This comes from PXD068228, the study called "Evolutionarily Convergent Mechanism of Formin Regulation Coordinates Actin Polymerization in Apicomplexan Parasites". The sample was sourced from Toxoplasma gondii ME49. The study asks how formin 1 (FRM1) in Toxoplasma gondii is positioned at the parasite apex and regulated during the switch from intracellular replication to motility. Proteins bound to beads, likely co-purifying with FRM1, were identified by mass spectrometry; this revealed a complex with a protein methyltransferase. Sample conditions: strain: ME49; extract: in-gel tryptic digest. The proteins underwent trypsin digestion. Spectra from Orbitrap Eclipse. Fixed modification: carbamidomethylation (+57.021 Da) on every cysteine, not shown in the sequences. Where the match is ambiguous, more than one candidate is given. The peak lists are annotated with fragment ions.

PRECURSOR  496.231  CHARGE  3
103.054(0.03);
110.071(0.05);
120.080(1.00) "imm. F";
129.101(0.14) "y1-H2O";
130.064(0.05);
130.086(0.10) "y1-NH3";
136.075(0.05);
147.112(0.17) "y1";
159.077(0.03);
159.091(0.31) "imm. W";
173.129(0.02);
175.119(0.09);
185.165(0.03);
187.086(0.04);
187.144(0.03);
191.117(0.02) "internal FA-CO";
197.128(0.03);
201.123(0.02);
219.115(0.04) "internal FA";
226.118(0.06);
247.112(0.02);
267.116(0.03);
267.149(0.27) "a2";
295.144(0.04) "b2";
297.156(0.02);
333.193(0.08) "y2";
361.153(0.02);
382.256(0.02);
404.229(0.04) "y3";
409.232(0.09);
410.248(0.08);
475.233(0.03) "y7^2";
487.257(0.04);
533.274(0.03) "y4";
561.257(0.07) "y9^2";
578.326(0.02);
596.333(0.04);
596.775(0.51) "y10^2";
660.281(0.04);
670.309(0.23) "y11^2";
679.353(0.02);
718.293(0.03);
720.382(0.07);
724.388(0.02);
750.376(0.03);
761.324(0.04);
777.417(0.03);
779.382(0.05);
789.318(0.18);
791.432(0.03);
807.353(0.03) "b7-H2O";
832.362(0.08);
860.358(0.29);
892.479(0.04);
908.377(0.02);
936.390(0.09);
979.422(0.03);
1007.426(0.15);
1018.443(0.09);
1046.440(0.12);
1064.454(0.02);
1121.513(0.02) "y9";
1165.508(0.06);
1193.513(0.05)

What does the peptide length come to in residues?
The peptide has 12 residues.

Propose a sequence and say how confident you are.
FFAGDRMEEAWK
ID confidence: 0.99

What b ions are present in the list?
b2.